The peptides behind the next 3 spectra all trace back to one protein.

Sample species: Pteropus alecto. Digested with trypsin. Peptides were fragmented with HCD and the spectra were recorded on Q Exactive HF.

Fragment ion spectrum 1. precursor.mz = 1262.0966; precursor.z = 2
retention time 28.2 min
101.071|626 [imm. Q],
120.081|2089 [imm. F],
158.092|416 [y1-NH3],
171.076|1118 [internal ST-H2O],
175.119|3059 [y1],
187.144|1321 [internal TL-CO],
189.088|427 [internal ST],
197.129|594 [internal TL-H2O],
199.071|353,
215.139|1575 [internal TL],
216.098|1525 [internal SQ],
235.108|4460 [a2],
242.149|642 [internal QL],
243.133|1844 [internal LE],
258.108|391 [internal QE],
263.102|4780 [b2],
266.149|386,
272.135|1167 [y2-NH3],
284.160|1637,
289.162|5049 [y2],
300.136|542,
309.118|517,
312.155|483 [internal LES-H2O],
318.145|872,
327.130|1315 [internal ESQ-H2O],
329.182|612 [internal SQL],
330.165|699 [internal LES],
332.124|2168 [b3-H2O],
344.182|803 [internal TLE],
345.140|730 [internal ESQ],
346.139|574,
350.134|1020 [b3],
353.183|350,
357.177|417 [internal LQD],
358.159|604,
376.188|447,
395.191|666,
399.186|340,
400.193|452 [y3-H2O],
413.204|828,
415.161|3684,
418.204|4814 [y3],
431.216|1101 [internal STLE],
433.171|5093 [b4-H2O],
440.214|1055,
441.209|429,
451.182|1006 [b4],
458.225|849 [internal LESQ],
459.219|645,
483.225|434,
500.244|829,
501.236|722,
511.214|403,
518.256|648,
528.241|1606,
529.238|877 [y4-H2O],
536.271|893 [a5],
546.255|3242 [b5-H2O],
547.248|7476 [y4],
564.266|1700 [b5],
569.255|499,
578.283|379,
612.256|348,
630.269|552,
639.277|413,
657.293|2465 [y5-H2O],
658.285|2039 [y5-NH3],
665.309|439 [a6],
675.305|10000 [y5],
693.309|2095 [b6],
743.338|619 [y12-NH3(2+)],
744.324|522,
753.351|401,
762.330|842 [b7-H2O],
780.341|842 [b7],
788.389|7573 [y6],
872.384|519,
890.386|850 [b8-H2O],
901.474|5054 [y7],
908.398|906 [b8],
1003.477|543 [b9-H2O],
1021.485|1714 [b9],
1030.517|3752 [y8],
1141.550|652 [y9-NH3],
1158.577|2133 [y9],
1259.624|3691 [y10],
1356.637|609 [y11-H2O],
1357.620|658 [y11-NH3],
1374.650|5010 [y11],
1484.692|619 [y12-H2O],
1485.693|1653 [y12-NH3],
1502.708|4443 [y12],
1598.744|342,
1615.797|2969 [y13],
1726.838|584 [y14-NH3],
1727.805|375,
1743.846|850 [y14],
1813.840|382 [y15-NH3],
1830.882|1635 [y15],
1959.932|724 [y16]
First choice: DFSTLESQLQDTQELLQEENR
Certainty: 99%

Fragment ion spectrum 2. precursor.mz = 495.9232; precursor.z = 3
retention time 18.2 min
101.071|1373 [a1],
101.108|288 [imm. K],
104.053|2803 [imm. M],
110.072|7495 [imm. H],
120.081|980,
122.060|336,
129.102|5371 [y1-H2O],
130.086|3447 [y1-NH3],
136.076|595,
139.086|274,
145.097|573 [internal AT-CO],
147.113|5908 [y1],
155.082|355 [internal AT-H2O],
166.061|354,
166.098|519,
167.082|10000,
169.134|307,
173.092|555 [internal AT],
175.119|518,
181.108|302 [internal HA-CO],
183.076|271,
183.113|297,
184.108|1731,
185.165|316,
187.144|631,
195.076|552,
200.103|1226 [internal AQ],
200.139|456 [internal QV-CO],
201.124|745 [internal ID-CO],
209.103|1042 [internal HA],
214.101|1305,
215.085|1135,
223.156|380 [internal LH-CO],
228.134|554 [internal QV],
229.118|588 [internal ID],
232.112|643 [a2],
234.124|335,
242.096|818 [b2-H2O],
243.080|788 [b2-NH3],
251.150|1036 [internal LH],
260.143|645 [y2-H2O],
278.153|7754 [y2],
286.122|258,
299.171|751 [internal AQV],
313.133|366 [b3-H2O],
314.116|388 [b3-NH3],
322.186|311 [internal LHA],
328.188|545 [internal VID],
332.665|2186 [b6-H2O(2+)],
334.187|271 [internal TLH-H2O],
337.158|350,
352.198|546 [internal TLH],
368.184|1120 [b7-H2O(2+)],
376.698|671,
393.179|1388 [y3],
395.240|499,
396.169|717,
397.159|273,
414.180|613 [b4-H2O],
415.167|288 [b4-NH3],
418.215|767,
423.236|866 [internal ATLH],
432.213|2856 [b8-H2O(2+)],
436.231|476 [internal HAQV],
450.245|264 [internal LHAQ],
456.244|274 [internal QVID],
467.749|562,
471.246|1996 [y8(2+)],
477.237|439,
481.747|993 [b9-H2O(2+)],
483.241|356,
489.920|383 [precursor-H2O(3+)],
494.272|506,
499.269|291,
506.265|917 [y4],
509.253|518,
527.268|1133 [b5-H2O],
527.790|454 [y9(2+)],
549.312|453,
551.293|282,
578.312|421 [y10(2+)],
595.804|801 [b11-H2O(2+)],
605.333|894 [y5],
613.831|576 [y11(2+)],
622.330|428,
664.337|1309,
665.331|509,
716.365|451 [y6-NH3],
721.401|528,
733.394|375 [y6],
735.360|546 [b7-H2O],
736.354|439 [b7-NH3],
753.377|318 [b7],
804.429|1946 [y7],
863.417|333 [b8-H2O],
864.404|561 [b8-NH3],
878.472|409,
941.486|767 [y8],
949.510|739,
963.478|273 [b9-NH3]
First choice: QMATLHAQVIDMK
Certainty: 99%

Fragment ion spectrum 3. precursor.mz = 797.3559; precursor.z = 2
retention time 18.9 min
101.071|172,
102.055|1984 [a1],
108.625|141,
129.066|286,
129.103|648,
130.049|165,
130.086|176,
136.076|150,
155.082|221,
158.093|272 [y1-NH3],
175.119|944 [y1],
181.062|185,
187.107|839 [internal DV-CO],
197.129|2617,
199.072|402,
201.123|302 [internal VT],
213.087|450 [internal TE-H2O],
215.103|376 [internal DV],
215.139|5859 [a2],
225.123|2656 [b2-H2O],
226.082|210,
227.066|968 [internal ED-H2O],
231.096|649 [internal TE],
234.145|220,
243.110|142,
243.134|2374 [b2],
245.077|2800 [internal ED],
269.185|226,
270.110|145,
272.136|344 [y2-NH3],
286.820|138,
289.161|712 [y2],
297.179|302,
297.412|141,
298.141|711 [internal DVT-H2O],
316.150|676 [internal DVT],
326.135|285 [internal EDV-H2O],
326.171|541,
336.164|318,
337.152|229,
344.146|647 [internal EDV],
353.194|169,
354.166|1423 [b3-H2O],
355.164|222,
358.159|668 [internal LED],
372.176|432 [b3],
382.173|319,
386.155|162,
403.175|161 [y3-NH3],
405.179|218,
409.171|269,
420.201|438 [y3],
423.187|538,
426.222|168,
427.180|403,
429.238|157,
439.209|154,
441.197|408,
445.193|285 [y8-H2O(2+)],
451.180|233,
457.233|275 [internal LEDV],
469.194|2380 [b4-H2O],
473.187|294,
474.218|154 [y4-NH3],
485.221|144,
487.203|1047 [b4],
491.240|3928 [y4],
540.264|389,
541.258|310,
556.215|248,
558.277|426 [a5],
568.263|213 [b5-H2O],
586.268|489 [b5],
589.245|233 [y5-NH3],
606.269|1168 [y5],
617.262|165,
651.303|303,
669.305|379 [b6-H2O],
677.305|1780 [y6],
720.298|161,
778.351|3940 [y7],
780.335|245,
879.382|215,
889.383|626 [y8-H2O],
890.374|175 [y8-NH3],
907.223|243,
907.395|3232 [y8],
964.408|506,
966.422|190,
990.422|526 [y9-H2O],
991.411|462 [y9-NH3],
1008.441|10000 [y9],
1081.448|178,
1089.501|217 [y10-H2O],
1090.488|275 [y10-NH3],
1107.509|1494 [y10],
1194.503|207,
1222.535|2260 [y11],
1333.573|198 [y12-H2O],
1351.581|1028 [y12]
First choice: ELEDVTETADAMNR
Certainty: 99%

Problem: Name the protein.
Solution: Myosin-9 (PAL_GLEAN10015410, L5KG11).